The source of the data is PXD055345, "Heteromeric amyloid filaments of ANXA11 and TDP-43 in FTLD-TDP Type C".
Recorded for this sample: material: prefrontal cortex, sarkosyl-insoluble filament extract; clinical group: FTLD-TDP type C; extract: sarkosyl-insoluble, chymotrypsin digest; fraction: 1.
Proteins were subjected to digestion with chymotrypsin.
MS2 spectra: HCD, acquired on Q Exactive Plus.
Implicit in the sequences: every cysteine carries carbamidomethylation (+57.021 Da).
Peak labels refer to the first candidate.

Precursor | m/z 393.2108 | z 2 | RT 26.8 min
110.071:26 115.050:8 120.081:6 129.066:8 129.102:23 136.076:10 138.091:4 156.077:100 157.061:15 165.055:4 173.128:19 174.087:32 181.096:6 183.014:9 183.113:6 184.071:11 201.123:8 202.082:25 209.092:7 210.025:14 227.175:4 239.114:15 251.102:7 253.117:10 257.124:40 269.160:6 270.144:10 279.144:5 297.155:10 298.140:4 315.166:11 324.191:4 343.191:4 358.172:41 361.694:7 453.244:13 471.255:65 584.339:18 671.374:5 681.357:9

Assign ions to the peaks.
156.077 is y1 | 257.124 is y2 | 358.172 is y3 | 471.255 is y4 | 584.339 is y5 | 671.374 is y6 | 202.082 is b2 | 315.166 is b3 | 239.114 is y2-H2O | 453.244 is y4-H2O | 184.071 is b2-H2O | 297.155 is b3-H2O | 298.140 is b3-NH3 | 174.087 is a2 | 173.128 is internal-SI-CO | 183.113 is internal-SI-H2O | 201.123 is internal-SI | 227.175 is internal-IL | 110.071 is Imm-H

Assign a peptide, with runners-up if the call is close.
NSILTTH
Est. probability: 99%
Other contenders: none

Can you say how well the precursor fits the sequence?
Expected m/z 393.2112; deviation -1.1 ppm.

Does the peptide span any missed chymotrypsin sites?
Uncut after L4; total 1.

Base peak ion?
Peak m/z 156.077 -> y1: the last residue (H), charge 1+.

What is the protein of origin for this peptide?
Tubulin alpha-1A chain (TUBA1A, Q71U36), residues 186 to 192 (shared; other genes: 7).